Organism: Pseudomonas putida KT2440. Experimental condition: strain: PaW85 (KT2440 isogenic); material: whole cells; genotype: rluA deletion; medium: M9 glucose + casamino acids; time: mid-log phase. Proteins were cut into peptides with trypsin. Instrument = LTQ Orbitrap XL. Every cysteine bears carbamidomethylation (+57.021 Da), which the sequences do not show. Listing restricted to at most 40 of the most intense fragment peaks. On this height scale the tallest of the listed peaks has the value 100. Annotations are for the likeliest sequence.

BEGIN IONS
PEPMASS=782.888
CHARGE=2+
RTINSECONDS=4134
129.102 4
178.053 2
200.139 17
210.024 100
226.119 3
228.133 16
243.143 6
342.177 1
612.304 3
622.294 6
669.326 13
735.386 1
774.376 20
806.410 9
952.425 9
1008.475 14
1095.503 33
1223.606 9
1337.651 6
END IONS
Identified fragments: a2 200.139, b2 228.133, internal NK 243.143, b3 342.177, y12 2+ 612.304, y6 622.294, y13 2+ 669.326, y7 735.386, parent-NH3 2+ 774.376, y8 806.410, y10 1008.475, y11 1095.503, y12 1223.606, y13 1337.651
Top candidate: NLNKSSDALGTTMGR
Probability correct: 99%
Calculated monoisotopic mass: 1563.7675 Da
Matched intensity: 57%
Protein's organism: Pseudomonas putida
Neutral mass: 1563.761 Da